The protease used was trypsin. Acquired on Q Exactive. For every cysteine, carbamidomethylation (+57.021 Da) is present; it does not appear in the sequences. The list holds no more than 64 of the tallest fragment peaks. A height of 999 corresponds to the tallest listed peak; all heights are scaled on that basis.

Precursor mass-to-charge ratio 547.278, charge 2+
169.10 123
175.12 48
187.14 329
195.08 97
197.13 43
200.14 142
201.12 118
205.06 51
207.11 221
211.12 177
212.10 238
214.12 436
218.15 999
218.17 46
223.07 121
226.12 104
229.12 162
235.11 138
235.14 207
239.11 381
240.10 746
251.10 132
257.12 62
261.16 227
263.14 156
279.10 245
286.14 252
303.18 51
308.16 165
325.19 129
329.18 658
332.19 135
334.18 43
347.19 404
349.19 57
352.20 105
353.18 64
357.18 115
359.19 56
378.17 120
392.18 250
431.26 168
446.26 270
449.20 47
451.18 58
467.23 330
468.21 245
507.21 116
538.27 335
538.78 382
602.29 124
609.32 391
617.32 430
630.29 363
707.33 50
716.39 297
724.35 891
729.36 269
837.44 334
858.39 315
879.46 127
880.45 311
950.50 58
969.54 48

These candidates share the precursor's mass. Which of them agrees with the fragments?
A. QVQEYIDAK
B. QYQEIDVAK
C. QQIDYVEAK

C, sequence QQIDYVEAK. Matches (b and y ions) = 3 for A, 1 for B and 7 for C.

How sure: 0.99
Peak annotations: 200.14 [y(2)-H2O+], 201.12 [y(2)-NH3+], 218.15 [y(2)+], 229.12 [int. ID], 235.14 [int. YV-CO], 239.11 [b(2)-H2O+], 240.10 [b(2)-NH3+], 251.10 [int. DY-CO], 257.12 [b(2)+], 263.14 [int. YV], 279.10 [int. DY], 329.18 [y(3)-H2O+], 347.19 [y(3)+], 352.20 [b(3)-H2O+], 353.18 [b(3)-NH3+], 357.18 [int. QID], 378.17 [int. DYV], 392.18 [int. IDY], 446.26 [y(4)+], 467.23 [b(4)-H2O+], 468.21 [b(4)-NH3+], 507.21 [int. DYVE], 538.27 [prec-H2O++], 538.78 [prec-H2O++ iso1], 609.32 [y(5)+], 630.29 [b(5)-H2O+], 707.33 [y(6)-NH3+], 724.35 [y(6)+], 729.36 [b(6)-H2O+], 837.44 [y(7)+], 858.39 [b(7)-H2O+]
Probable co-eluting peptide: AAAYVADVANK, 2+, precursor 546.79. Ions: 214.12 [b(3)+], 261.16 [y(2)+], 332.19 [y(3)+], 431.26 [y(4)+], 617.32 [y(6)+], 716.39 [y(7)+], 879.46 [y(8)+], 950.50 [y(9)+]